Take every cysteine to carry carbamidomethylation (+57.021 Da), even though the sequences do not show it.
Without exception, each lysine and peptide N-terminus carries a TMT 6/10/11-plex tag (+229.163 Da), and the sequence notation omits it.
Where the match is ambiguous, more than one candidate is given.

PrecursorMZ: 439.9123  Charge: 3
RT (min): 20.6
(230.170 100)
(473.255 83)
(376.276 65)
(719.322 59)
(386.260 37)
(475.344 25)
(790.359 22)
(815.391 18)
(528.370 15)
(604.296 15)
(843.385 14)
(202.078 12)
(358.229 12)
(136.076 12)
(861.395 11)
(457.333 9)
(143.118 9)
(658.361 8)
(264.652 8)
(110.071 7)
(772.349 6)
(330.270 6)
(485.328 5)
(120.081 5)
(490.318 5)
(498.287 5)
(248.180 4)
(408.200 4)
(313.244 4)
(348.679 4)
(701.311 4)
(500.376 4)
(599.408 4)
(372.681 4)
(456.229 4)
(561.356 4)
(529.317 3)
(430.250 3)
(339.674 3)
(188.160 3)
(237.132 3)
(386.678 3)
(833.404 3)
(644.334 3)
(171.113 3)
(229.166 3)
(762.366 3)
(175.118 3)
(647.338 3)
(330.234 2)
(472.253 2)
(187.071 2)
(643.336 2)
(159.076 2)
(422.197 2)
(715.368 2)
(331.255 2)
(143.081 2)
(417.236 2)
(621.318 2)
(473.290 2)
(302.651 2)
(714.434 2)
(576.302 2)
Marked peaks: no ion series assigned
Proposed sequence: unidentified
Neutral mass: 1316.715 Da

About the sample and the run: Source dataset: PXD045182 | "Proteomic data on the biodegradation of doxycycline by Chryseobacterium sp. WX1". This sample is of Chryseobacterium sp. P567 origin. The sample: strain: WX1; material: cells; time: 24 h; medium: doxycycline degradation medium. The digestion used trypsin. These are HCD spectra acquired on Orbitrap Exploris 480.